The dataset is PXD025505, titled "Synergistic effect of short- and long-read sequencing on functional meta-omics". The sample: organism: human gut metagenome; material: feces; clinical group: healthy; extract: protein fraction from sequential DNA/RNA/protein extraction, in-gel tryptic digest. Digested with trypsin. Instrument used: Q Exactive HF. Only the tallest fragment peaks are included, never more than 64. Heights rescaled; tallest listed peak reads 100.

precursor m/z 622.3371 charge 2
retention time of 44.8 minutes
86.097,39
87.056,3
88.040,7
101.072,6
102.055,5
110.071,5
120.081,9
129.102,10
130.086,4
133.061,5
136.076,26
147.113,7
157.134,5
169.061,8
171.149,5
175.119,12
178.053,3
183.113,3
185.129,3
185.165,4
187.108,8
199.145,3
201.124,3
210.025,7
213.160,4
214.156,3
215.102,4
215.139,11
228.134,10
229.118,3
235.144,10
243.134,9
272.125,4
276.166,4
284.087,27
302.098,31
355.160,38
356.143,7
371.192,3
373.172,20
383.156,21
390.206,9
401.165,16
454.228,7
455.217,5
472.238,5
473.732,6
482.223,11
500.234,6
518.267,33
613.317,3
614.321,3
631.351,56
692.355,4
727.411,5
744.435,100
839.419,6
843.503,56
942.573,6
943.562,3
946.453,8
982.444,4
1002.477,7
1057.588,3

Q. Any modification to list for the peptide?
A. The answer is no.

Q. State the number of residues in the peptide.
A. The peptide is 11 residues long.

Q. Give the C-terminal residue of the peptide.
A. Residue: arginine (R).

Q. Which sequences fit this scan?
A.
1. EGDVVLLQNTR, 0.99

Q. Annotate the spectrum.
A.
imm. L/I 86.097
imm. N 87.056
imm. D 88.040
imm. Q 101.072
a_1 102.055
b_2-H2O 169.061
internal-VV-CO 171.149
y_1 175.119
internal-VL-CO 185.165
internal-DV-CO 187.108
internal-VV 199.145
internal-VL 213.160
internal-DV 215.102
internal-GDV 272.125
y_2 276.166
b_3-H2O 284.087
b_3 302.098
internal-GDVV 371.192
a_4 373.172
b_4-H2O 383.156
y_3 390.206
b_4 401.165
a_5 472.238
b_5-H2O 482.223
b_5 500.234
y_4 518.267
b_6 613.317
y_5-NH3 614.321
y_5 631.351
y_6-NH3 727.411
y_6 744.435
y_7 843.503
y_8 942.573

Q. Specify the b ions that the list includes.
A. b3, b4, b5 and b6.